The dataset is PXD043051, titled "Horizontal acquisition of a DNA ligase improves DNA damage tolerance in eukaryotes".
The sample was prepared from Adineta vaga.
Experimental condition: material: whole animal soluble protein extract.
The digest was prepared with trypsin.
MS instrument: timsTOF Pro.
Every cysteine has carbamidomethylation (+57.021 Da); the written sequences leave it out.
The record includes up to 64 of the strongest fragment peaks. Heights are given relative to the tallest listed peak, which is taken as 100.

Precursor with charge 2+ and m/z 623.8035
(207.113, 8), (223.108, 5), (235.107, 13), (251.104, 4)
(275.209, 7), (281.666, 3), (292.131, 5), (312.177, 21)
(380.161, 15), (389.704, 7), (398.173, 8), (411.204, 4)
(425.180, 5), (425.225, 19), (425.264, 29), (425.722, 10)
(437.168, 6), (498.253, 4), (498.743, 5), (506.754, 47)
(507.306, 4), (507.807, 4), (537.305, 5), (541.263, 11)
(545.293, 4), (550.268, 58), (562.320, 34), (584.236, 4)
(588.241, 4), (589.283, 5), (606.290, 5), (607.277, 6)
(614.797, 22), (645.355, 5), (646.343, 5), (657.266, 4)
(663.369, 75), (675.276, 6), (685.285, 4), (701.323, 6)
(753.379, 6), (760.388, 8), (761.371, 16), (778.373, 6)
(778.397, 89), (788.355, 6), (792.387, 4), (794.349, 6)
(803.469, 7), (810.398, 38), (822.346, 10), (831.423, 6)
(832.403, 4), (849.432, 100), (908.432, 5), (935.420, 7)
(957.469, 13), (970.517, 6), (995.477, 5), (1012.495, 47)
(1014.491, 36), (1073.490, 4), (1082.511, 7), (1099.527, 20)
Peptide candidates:
#1 FSYADTHLHR: 0.99
Chemical formula: C56H79N17O16 | Bond coverage: 8 of 9 | Peptide ends: one end was not made by the enzyme
Interpreted peaks:
207.11,a2+
223.11,int(SY-CO)
235.11,b2+
251.10,int(SY)
312.18,y2+
380.16,b3-H2O+
389.70,y6++
398.17,b3+
425.18,int(ADTH)
425.23,y7++
425.26,y3+
437.17,int(SYAD)
506.75,y8++
541.26,y9-H2O++
545.29,y4-NH3+
550.27,y9++
562.32,y4+
584.24,b5+
614.80,p-H2O++
645.36,y5-H2O+
646.34,y5-NH3+
663.37,y5+
685.29,b6+
760.39,y6-H2O+
761.37,y6-NH3+
778.40,y6+
794.35,a7+
822.35,b7+
831.42,y7-H2O+
832.40,y7-NH3+
849.43,y7+
935.42,b8+
995.48,y8-NH3+
1012.50,y8+
1082.51,y9-NH3+
1099.53,y9+